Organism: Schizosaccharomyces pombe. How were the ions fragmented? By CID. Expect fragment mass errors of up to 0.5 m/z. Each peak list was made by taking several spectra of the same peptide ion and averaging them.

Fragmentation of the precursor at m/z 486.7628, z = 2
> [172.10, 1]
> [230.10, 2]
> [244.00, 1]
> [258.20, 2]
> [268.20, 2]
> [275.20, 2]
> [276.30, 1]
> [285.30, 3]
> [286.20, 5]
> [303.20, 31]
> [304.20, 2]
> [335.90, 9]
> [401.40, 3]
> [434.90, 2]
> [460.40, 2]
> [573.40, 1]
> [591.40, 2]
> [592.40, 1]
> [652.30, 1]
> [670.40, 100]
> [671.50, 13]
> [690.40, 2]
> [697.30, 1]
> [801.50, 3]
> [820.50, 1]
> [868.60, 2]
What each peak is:
460.40,y(4)
670.40,y(6)
335.90,y(6)++
801.50,y(7)
401.40,y(7)++
303.20,b(3)
285.30,b(3)-H2O
286.20,b(3)-NH3
671.50,y(6) M+1
First choice: NGMPIAIEK
Assignment confidence: 0.99
Modifications: none
Molecular formula: C42H73N11O13S
Theoretical neutral mass: 971.5110 Da
Share of listed intensity explained: 87%
Bond coverage: 3 of 8
Protein match: Uncharacterized hydrolase C25B8.12c (SPAC25B8.12c, Q9UTA6)
Protein positions: 260-268
Taxon: Schizosaccharomyces pombe
Residues whose order the peaks leave open: N1-G2, P4-I5, A6-K9